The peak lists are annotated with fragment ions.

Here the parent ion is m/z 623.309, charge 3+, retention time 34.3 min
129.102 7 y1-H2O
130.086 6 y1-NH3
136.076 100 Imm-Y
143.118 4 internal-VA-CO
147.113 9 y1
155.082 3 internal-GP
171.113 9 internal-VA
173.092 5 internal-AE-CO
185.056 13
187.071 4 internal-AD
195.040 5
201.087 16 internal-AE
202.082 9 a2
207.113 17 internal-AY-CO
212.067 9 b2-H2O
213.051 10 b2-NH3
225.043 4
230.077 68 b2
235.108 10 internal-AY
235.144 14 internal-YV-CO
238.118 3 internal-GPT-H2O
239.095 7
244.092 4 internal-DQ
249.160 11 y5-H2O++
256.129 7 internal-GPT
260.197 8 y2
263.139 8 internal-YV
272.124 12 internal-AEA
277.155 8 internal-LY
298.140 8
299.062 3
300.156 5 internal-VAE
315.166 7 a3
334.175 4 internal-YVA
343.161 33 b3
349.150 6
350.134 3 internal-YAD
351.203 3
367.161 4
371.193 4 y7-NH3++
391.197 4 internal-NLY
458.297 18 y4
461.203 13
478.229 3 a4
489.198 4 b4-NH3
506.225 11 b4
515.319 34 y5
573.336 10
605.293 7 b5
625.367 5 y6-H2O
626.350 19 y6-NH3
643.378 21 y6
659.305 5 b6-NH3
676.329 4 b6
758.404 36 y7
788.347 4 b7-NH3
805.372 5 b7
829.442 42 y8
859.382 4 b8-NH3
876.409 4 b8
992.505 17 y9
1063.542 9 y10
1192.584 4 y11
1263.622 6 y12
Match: DNLYVAEAYADQGPTLK
ID confidence: very high, 99%
Mods: none; Formula: C83H126N20O29; Bonds covered: 14 of 16; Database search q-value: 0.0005; Neutral mass: 1866.905 Da; Residues whose order the peaks leave open: D1-N2, P14-T15

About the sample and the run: A cellulose-degrading, methane-producing microbial consortium (SEM1b) enriched from a biogas reactor was grown on spruce cellulose and sampled over its life cycle at eight time points in triplicate flasks. Metaproteomics, with metatranscriptomics and metabolomics, was used to estimate absolute protein and RNA levels and protein-to-RNA ratios per population over time. Sample details: organism: SEM1b microbial consortium (Ruminiclostridium thermocellum, Coprothermobacter proteolyticus, Methanothermobacter thermautotrophicus and others); material: cells from culture; medium: spruce cellulose medium; time: 13 h. The digest was prepared with trypsin. Instrument and fragmentation method: Q Exactive, HCD.